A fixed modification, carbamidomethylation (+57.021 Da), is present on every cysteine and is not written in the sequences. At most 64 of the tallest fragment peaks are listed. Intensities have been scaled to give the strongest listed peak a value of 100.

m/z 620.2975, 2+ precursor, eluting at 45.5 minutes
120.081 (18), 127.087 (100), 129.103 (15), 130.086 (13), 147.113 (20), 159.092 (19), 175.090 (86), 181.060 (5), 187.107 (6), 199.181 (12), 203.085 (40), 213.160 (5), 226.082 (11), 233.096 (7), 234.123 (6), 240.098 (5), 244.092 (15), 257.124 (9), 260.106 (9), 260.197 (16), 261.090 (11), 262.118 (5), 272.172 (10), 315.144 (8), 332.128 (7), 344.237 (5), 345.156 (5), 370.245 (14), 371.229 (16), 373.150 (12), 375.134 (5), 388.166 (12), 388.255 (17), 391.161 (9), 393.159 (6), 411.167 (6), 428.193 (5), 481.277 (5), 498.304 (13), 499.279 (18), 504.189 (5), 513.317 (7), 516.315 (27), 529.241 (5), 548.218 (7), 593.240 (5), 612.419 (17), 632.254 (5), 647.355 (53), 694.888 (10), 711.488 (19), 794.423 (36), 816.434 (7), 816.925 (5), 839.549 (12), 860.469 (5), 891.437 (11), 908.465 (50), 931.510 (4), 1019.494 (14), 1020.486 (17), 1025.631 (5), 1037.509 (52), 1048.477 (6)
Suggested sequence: AMENFMQQLK
Assignment confidence: confident
Other possibilities: n/a
Elemental formula: C53H86N14O16S2
Calculated monoisotopic mass: 1238.5788 Da
Cleavages seen: 8 of 9
From protein: C4b-binding protein beta chain (C4BPB, P20851)
Position in protein: 218-227
Taxon: Homo sapiens
Residues the ladder does not order: A1-M2
Fragment assignments:
- 120.08: imm(F)
- 129.10: y1-H2O
- 130.09: y1-NH3
- 147.11: y1
- 175.09: a2
- 203.09: b2
- 226.08: EN-H2O internal
- 233.10: ME-CO internal
- 234.12: NF-CO internal
- 244.09: EN internal
- 257.12: QQ internal
- 260.11: MQ internal
- 260.20: y2
- 261.09: ME internal
- 262.12: NF internal
- 332.13: b3
- 370.25: y3-H2O
- 371.23: y3-NH3
- 373.15: ENF-H2O internal
- 375.13: MEN internal
- 388.17: MQQ internal
- 388.26: y3
- 391.16: ENF internal
- 393.16: NFM internal
- 498.30: y4-H2O
- 516.32: y4
- 593.24: b5
- 647.36: y5
- 794.42: y6
- 891.44: y7-NH3
- 908.47: y7
- 1019.49: y8-H2O
- 1020.49: y8-NH3
- 1037.51: y8

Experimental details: Sample origin: Homo sapiens. Precursors were fragmented using HCD.